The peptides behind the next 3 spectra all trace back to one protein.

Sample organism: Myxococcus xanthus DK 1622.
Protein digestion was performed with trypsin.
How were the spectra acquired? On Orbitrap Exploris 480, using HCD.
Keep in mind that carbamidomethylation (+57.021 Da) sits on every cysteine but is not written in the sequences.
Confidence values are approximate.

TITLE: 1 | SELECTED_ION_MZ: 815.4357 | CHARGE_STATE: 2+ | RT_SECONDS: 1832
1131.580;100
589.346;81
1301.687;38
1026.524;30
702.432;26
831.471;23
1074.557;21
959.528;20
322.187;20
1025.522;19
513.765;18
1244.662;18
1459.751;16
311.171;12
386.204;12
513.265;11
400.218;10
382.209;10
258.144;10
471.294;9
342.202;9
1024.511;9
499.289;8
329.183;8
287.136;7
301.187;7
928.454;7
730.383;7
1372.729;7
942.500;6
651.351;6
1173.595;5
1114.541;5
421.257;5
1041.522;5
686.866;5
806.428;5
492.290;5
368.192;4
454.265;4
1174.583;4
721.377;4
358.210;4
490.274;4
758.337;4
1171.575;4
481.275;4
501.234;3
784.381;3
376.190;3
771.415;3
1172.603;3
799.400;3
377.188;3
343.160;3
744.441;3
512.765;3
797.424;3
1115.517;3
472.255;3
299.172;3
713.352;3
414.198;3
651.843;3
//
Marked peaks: y10 = 1131.580; y5 = 589.346; y12 = 1301.687; y6 = 702.432; y7 = 831.471; y9 = 1074.557; y8 = 959.528; y2 = 322.187; y11 = 1244.662; y14 = 1459.751; b4-H2O = 311.171; b5 = 386.204; b3 = 258.144; a6 = 471.294; b6 = 499.289; b4 = 329.183; a4 = 301.187; y14^2+ = 730.383; y13 = 1372.729; y8-NH3 = 942.500; y12^2+ = 651.351; y10-NH3 = 1114.541; y3 = 421.257; b11 = 1041.522; y13^2+ = 686.866; prec-H2O^2+ = 806.428; y4 = 492.290; b5-H2O = 368.192; y14-H2O^2+ = 721.377; a5 = 358.210; b6-H2O = 481.275; b9 = 799.400; int. GLGD = 343.160; int. AGLG = 299.172; int. LGDQ = 414.198
Potential peptides:
  AVSAGLGDQELPAVFR (confidence 0.99)

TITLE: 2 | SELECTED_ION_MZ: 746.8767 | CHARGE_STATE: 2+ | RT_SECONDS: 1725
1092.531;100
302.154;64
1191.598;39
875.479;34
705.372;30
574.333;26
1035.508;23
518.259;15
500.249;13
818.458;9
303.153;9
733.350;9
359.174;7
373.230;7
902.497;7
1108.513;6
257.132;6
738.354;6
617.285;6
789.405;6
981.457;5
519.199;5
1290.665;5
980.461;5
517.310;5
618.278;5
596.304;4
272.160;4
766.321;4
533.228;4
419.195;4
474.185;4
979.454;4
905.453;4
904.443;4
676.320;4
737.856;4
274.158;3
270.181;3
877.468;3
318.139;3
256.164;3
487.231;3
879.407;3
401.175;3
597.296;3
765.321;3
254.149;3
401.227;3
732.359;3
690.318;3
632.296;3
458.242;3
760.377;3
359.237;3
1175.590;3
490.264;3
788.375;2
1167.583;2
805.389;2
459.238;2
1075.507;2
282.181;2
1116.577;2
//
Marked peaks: y11 = 1092.531; b3 = 302.154; y12 = 1191.598; y9 = 875.479; y7 = 705.372; y6 = 574.333; y10 = 1035.508; y10^2+ = 518.259; y8 = 818.458; int. GLMG = 359.174; a4 = 373.230; y13 = 1290.665; y5 = 517.310; b6 = 618.278; y12^2+ = 596.304; int. SAL = 272.160; a3 = 274.158; int. AVV = 270.181; int. VVG = 256.164; int. SAL-H2O = 254.149; b4 = 401.227; b5 = 458.242; y3 = 359.237; b8 = 788.375; y11-NH3 = 1075.507
Potential peptides:
  MAVVGCGLMGSALAR (confidence 0.99)

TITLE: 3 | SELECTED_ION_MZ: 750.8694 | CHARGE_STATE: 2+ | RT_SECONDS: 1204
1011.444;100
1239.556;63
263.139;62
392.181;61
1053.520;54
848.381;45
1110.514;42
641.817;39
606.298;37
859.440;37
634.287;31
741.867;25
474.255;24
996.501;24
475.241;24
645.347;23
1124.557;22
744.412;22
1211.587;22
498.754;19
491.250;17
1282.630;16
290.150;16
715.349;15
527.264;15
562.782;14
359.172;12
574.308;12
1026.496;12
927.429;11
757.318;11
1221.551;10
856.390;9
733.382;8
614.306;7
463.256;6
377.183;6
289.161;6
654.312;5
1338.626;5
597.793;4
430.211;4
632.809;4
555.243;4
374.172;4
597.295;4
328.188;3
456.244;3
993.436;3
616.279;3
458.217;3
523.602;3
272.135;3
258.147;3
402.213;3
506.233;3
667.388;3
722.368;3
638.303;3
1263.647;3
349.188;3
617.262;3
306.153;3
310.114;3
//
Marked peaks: y9 = 1053.520; y12^2+ = 641.817; y11^2+ = 606.298; y7 = 859.440; prec-H2O^2+ = 741.867; y8 = 996.501; y3 = 475.241; y5 = 645.347; y10 = 1124.557; y6 = 744.412; y11 = 1211.587; y8^2+ = 498.754; y12 = 1282.630; b3 = 290.150; y13^2+ = 715.349; y9^2+ = 527.264; y10^2+ = 562.782; b4-H2O = 359.172; y4 = 574.308; b11 = 1026.496; b10 = 927.429; b8 = 757.318; b9 = 856.390; b4 = 377.183; y2 = 289.161; y11-H2O^2+ M+1 = 597.793; b5-H2O = 430.211; y12-H2O^2+ = 632.809; y11-H2O^2+ = 597.295; y3-NH3 = 458.217; b3-H2O = 272.135; a4 = 349.188; int. GHD = 310.114
Potential peptides:
  AFASAGHDVAVWNR (confidence 0.99)

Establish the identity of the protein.
NADP oxidoreductase, coenzyme F420-dependent (MXAN_2154, Q1DAE6).

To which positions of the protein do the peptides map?
MAVVGCGLMGSALAR (11-25), AFASAGHDVAVWNR (26-39), AVSAGLGDQELPAVFR (275-290).

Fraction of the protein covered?
45 of 295 residues, which is 15%.